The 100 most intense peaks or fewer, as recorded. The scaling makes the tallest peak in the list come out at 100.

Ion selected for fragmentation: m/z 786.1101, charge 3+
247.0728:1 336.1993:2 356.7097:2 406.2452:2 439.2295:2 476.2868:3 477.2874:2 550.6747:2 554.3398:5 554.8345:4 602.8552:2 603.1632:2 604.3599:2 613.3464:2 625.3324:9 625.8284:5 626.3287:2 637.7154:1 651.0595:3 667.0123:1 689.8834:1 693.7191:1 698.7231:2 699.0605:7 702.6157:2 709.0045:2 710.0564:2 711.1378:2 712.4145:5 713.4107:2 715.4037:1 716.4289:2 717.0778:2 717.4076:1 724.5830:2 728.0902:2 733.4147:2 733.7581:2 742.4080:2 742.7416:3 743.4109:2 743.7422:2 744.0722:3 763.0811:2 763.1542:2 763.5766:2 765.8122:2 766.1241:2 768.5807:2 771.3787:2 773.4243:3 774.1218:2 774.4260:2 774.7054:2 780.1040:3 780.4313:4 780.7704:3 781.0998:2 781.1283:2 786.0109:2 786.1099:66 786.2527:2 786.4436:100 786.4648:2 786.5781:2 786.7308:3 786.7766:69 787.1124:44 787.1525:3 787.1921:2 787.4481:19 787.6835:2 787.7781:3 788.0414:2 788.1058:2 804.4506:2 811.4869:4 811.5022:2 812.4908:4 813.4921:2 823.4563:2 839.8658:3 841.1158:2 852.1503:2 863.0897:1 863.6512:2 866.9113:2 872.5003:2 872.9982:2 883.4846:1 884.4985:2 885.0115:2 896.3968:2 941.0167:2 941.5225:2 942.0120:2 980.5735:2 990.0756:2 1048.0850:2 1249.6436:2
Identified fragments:
  1249.6436 y11
  625.3324 y11++
  773.4243 y14++
  872.5003 y16++
  941.0167 y17++
  743.4109 y20+++
  476.2868 b4
  613.3464 b5
  712.4145 b6
  356.7097 b6++
  811.4869 b7
  406.2452 b7++
  554.3398 b10++
  602.8552 b11++
  990.0756 b18++
  780.1040 precursor-H2O+++
  780.4313 precursor-NH3+++
  786.1099 precursor+++
  625.8284 y11++ 13C
  626.3287 y11++ 13C2
  743.7422 y20+++ 13C
  744.0722 y20+++ 13C2
  780.7704 precursor-NH3+++ 13C
  781.0998 precursor-NH3+++ 13C2
  786.4436 precursor+++ 13C
  872.9982 y16++ 13C
  941.5225 y17++ 13C
Candidate: KTFVHVVPAKPEGTFKLVDML
Probability correct: 0.90
Modifications: none
Chemical formula: C111H178N26O28S
Precursor mass error: +2.5 ppm
Share of listed intensity explained: 47%
Bonds covered: 8 of 20
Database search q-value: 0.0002
Protein: Large ribosomal subunit protein bL27m (Mrpl27, Q99N92)
Protein positions: 128-148
Taxon: Mus musculus
Measured neutral mass: 2355.308 Da
Stretches of unproven order: T2-V4, P8-K10, E12-V18, D19-L21

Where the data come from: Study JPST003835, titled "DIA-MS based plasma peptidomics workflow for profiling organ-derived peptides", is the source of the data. The sample was taken from Mus musculus. The sample: material: cerebellum; extract: endogenous peptide extract. Keep in mind that nobody digested this sample with a protease before measuring it. These spectra were measured on timsTOF HT.